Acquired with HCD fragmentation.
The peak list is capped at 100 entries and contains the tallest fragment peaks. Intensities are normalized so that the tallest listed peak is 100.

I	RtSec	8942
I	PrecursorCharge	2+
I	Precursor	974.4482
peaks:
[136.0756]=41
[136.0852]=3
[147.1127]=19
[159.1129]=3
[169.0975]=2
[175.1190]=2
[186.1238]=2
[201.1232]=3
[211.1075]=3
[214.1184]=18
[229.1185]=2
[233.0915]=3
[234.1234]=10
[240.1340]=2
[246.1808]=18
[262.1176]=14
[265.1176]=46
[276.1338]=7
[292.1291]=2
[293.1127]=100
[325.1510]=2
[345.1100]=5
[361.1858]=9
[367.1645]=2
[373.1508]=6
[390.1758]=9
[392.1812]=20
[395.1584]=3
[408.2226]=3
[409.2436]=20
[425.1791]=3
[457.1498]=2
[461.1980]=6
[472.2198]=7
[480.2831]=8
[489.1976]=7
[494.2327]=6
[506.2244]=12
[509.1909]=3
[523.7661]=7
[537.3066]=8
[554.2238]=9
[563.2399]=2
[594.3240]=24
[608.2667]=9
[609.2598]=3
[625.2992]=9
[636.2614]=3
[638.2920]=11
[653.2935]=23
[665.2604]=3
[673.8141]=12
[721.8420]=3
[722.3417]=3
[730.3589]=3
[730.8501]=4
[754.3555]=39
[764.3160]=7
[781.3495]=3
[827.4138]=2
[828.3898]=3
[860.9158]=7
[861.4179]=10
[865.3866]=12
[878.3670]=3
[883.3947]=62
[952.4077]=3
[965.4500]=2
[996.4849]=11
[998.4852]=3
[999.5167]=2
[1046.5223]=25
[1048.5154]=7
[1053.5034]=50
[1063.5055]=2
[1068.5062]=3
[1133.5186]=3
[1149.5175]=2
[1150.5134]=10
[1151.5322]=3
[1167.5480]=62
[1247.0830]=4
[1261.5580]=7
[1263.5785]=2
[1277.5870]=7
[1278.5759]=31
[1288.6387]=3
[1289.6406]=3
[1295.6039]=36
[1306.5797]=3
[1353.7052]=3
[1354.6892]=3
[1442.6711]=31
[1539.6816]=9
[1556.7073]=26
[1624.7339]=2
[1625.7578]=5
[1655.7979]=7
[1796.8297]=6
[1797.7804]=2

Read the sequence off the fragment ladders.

Precursor m/z = 974.4482, charge = 2+, neutral mass = 1946.882 Da.

The y ions, taken from the C-terminus, build up from water plus a proton (19.018):
y1 147.1127: +128.0949 = K
y2 246.1808: +99.0681 = V
y3 409.2436: +163.0628 = Y
y4 480.2831: +71.0395 = A
y5 537.3066: +57.0235 = G
y6 594.3240: +57.0174 = G
y7 754.3555: +160.0315 = C(+57.02)
y8 883.3947: +129.0392 = E
y9 996.4849: +113.0902 = L/I
y10 1053.5034: +57.0185 = G
y11 1167.5480: +114.0446 = N
y12 1295.6039: +128.0559 = Q
y13 1442.6711: +147.0672 = F
y14 1556.7073: +114.0362 = N
Mass difference, last y ion to MH+: 391.18 = an unassigned stretch

b ions, from the N-terminus, starting at a proton (1.007):
b2 293.1127: +292.1054 = a gap that fits E + Y (order open)
b3 392.1812: +99.0685 = V
b4 506.2244: +114.0432 = N
b5 653.2935: +147.0691 = F
b6 781.3495: +128.0560 = Q
b8 952.4077: +171.0582 = a gap that fits G + N (order open)

Result: [gap 292.1054]VNFQNGLEC(+57.02)GGAYVK, incomplete where a mass is shown. Read L as L or I.

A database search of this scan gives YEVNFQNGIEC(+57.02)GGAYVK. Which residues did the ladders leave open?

YE accounts for the 292.1054 gap (calc. 292.106).
Total: 1946.883 Da calculated, 1946.882 Da from the precursor.

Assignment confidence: confident, 99%
Fragment annotation: {"b2": 293.1127, "y11": 1167.5480, "y8": 883.3947, "y10": 1053.5034, "a2": 265.1176, "imm. Y": 136.0756, "y7": 754.3555, "y12": 1295.6039, "y12-17": 1278.5759, "y13": 1442.6711, "y14": 1556.7073, "y6": 594.3240, "b5": 653.2935, "b3": 392.1812, "y3": 409.2436, "y1": 147.1127, "int. VN": 214.1184, "y2": 246.1808, "int. NF": 262.1176, "b4": 506.2244, "y8-18": 865.3866, "y9": 996.4849, "int. NF-28": 234.1234, "y11-17": 1150.5134, "int. VNF": 361.1858, "int. NFQ": 390.1758, "a5": 625.2992, "y4": 480.2831, "y5": 537.3066, "y15": 1655.7979, "y12-18": 1277.5870, "b6-17": 764.3160, "int. FQ": 276.1338, "b4-17": 489.1976, "y13^2+ isotope": 722.3417, "int. EV-18": 211.1075, "int. EV-28": 201.1232, "b5-17": 636.2614, "b7-17": 878.3670, "b8": 952.4077, "y15^2+": 828.3898, "b6": 781.3495, "y13^2+": 721.8420, "parent-18^2+": 965.4500, "int. VN-28": 186.1238, "int. GAY": 292.1291, "int. EV": 229.1185}